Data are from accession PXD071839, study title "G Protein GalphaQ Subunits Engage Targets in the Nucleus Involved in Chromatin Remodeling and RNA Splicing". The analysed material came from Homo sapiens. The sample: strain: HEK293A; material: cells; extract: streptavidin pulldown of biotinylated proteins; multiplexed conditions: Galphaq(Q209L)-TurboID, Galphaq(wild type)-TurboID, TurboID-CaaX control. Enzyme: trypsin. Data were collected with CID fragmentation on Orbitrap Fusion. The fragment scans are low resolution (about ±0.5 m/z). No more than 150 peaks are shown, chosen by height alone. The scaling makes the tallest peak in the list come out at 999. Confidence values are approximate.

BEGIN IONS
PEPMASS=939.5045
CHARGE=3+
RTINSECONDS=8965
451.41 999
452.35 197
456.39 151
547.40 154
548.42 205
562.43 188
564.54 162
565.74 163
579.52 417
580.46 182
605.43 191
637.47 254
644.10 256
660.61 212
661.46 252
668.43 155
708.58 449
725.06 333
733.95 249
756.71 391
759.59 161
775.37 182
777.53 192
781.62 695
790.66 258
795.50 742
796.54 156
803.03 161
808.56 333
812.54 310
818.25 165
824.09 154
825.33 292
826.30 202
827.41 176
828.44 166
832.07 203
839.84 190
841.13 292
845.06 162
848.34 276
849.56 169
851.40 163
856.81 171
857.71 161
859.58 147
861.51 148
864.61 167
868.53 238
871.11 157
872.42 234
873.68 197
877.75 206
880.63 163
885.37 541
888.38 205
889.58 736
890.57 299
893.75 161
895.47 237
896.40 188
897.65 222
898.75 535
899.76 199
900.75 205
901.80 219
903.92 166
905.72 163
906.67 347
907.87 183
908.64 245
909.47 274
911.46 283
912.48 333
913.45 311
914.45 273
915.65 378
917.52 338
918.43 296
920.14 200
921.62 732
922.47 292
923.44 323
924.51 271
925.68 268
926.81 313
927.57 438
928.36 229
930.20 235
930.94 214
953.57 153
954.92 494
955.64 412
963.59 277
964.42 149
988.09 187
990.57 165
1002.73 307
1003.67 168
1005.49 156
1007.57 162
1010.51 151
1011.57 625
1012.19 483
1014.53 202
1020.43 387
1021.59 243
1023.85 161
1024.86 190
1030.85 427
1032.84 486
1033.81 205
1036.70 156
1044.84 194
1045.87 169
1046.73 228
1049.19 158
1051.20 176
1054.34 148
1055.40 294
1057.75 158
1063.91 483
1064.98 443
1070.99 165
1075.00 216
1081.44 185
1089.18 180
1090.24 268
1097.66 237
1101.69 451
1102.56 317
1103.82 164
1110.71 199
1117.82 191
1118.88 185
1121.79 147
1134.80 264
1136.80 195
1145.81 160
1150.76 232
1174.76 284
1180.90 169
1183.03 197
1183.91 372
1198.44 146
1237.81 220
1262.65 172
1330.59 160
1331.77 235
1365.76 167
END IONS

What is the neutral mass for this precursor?
In daltons, 2815.492, from (m/z − 1.00728) × 3.

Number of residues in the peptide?
Length: 20 residues.

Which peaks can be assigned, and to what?
y1 +K(tmtpro) = 451.41 | y2 +Q = 579.52 | y3 +E = 708.58 | y4 +S = 795.50 | y5 +L = 908.64 | y7 +DL = 1136.80 | y17++ = 1121.79 | b8 = 1150.76 | b10 +SQ = 1365.76 | b11++ +T = 733.95 | b13++ +IT = 841.13 | b14++ +D = 898.75 | b16++ +LL = 1011.57 | b17++ +S = 1055.40 | b19++ +EQ = 1183.91 | b11-H2O++ = 725.06 | a3 = 547.40 | y11++ or b12++ = 790.66 | y8 or b9 = 1237.81 | y1 M+1 = 452.35 | y2 M+1 = 580.46 | y4 M+1 = 796.54

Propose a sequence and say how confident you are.
(tmtpro)-AAQSLDEMSQTITDLLSEQK(tmtpro) [very high]

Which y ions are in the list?
y1, y2, y3, y4, y5, y7 and y17.

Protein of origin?
RB1-inducible coiled-coil protein 1 (RB1CC1, Q8TDY2), residues 621 to 640.